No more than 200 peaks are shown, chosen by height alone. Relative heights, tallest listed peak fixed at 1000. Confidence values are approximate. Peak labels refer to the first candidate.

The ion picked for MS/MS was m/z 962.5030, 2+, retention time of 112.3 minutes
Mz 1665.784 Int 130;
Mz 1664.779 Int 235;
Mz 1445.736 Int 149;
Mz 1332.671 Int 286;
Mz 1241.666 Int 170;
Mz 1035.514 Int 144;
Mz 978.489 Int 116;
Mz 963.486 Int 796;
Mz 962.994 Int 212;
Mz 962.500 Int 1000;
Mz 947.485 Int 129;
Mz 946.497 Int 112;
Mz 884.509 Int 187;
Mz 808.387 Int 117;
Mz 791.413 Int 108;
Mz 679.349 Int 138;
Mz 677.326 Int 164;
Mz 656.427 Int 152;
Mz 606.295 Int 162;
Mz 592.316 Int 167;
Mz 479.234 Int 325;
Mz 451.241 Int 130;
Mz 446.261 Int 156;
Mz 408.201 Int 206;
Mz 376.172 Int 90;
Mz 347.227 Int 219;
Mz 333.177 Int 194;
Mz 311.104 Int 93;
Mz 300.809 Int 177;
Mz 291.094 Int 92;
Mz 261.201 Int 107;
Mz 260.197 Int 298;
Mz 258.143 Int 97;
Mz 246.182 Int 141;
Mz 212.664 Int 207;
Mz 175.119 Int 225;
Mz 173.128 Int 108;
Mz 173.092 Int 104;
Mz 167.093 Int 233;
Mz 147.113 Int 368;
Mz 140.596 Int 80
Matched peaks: 147.113 -> y1, 333.177 -> y3, 446.261 -> y4, 606.295 -> y5, 677.326 -> y6, 946.497 -> y9, 1332.671 -> y13, 1445.736 -> y14, 408.201 -> b3, 479.234 -> b4, 592.316 -> b5, 679.349 -> b6, 808.387 -> b7, 978.489 -> b9, 1035.514 -> b10, 258.143 -> y2-H2O, 451.241 -> a4, 962.500 -> precursor++, 962.994 -> precursor++ 13C
Candidate: VNH(cam)ALSEGLGVIAC(cam)IGEK
Conf.: 0.40
Close rivals: (cam)-VNHALSEGLGVIAC(cam)IGEK 0.30; anything else 0.30
The doubt is over which residue is modified.

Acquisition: Taxonomy: Rattus norvegicus. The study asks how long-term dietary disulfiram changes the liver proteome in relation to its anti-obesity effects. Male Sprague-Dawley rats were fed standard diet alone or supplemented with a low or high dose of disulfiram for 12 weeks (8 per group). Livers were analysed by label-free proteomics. Conditions of this sample: strain: Sprague-Dawley; material: liver; treatment: none (standard diet alone); dose: 0 mg/kg body weight; medium: standard diet; time: 12 weeks. Proteolysis was carried out with trypsin. Mass spectrometer: Q Exactive. Fragmentation method: HCD.